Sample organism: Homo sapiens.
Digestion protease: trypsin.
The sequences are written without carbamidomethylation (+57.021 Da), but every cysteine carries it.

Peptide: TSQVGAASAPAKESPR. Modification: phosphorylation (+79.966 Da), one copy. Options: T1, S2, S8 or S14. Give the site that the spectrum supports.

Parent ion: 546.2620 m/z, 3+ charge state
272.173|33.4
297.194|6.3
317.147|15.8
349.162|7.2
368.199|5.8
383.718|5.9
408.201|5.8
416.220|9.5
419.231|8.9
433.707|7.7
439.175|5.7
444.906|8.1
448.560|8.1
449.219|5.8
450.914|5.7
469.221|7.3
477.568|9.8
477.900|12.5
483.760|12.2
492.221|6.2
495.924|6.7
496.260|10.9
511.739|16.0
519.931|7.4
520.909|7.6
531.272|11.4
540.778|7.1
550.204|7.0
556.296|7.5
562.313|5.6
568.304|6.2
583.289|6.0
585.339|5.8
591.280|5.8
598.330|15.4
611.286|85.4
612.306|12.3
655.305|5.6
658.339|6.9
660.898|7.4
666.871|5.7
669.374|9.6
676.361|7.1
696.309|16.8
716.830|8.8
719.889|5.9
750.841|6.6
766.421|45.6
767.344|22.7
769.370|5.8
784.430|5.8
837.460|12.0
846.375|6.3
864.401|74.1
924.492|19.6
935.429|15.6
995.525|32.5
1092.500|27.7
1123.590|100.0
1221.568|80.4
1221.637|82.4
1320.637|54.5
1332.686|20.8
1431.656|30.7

The signal assigned to y5 at 696.309, y6 at 767.344 and y7 at 864.401 is compatible with S14 and not with S8. y12 2+ at 611.286, y7 at 864.401 and y12 at 1221.568 will fit S14 but will not fit S2. When tested against y12 2+ at 611.286, y7 at 864.401 and y12 at 1221.568, the placement at S14 holds and the placement at T1 does not. The answer is S14, corresponding to TSQVGAASAPAKES(+79.97)PR.

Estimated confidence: 0.99
Assignments: 272.173 is y2, 439.175 is y3, 696.309 is y5, 767.344 is y6, 864.401 is y7, 935.429 is y8, 511.739 is y9 2+, 1221.568 is y12, 611.286 is y12 2+, 1320.637 is y13, 317.147 is b3, 416.220 is b4, 550.204 is y4-H2O, 598.330 is y5-H3PO4, 669.374 is y6-H3PO4, 766.421 is y7-H3PO4, 383.718 is y7-H3PO4 2+, 837.460 is y8-H3PO4, 419.231 is y8-H3PO4 2+, 924.492 is y9-H3PO4, 995.525 is y10-H3PO4, 1123.590 is y12-H3PO4, 1431.656 is y14-NH3, 297.194 is internal-PAK